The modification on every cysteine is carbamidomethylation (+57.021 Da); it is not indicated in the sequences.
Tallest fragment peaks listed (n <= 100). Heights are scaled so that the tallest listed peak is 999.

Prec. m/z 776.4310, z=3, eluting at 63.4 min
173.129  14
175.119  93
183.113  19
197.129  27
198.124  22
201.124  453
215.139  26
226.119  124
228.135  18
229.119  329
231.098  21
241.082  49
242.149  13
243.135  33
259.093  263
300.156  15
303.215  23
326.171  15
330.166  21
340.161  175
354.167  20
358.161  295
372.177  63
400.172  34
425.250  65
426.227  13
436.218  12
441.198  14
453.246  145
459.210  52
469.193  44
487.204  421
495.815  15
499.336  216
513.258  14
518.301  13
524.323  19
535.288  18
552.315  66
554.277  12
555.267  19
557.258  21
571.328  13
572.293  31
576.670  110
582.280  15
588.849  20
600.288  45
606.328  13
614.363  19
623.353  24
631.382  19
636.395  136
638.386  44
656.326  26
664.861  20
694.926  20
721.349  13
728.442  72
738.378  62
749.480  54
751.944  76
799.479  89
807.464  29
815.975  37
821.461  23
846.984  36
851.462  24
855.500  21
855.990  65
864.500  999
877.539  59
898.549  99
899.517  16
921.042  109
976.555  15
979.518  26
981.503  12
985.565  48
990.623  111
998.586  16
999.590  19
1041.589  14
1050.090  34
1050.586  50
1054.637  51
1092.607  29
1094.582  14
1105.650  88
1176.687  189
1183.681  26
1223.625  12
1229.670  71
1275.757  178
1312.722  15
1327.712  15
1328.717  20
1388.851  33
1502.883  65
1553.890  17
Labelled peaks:
y1 175.119
y2 303.215
y4 499.336
y5 636.395
y6 749.480
y7 877.539
y8 990.623
y8^2 495.815
y9 1105.650
y10 1176.687
y10^2 588.849
y11 1275.757
y11^2 638.386
y12 1388.851
y12^2 694.926
y13 1502.883
y13^2 751.944
y14^2 815.975
y15^2 864.500
y16^2 921.042
y17^2 985.565
y18^2 1050.090
b2 229.119
b3 358.161
b4 487.204
b5 600.288
y14-NH3^2 807.464
y15-H2O^2 855.500
y15-NH3^2 855.990
y17-H2O^2 976.555
b4-H2O 469.193
b5-H2O 582.280
a2 201.124
a3 330.166
a4 459.210
a5 572.293
int. PV 197.129
int. PQ-CO 198.124
int. LE-CO 215.139
int. PQ 226.119
int. NI 228.135
int. EE-CO 231.098
int. EE-H2O 241.082
int. LQ 242.149
int. LE 243.135
int. EE 259.093
int. ADL 300.156
int. PQN 340.161
int. LEE-H2O 354.167
int. LEE 372.177
int. IPQN 453.246
int. PQNIV 552.315
int. PQNIVA 623.353
y18^2+i 1050.586
Best candidate: DLEEIPQNIVADLQIHPVKR (confidence 99%)
PTMs: none; Chemical formula: C103H171N29O32; Backbone bonds with an ion: 17 of 19; Protein match: Lon protease (lon, A0A6L9JIZ3); Position in protein: 743-762; Species: Photorhabdus laumondii; Residues the ladder does not order: D1-L2, P17-V18

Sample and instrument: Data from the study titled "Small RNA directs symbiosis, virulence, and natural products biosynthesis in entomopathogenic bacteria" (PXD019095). Source species: Photorhabdus laumondii. The protein sample was treated with trypsin for digestion. Acquisition was done on Q Exactive.